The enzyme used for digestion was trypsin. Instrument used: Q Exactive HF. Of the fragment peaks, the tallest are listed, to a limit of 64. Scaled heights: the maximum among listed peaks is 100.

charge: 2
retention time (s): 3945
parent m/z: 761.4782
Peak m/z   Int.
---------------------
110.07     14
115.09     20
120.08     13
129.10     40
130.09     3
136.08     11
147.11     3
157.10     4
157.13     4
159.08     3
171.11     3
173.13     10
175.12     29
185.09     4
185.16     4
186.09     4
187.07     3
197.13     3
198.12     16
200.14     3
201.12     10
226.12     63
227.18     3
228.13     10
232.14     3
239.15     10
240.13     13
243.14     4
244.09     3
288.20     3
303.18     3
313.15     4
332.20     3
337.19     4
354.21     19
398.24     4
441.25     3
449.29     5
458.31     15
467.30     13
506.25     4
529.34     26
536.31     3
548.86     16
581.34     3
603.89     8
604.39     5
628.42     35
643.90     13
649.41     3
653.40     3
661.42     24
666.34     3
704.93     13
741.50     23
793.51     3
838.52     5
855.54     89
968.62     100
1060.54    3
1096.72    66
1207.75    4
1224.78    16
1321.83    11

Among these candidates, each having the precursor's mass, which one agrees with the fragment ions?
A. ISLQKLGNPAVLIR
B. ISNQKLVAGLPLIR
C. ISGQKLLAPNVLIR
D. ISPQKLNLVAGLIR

Candidate D: ISPQKLNLVAGLIR. b and y ions with a match: 6 for A, 6 for B, 6 for C and 15 for D.

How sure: 99%
Peak identities: 157.10 = internal-SP-CO, 171.11 = internal-VA, 173.13 = a2+, 175.12 = y1+, 185.09 = internal-SP, 198.12 = internal-PQ-CO, 200.14 = internal-LN-CO, 201.12 = b2+, 226.12 = internal-PQ, 227.18 = internal-LI, 228.13 = internal-LN, 288.20 = y2+, 313.15 = internal-SPQ, 354.21 = internal-PQK, 398.24 = internal-NLVA, 458.31 = y4+, 467.30 = internal-PQKL, 529.34 = y5+, 536.31 = b5-H2O+, 548.86 = y10++, 581.34 = internal-PQKLN, 604.39 = y11-NH3++, 628.42 = y6+, 649.41 = b6-H2O+, 661.42 = y12++, 704.93 = y13++, 741.50 = y7+, 838.52 = y8-NH3+, 855.54 = y8+, 968.62 = y9+, 1096.72 = y10+, 1207.75 = y11-NH3+, 1224.78 = y11+, 1321.83 = y12+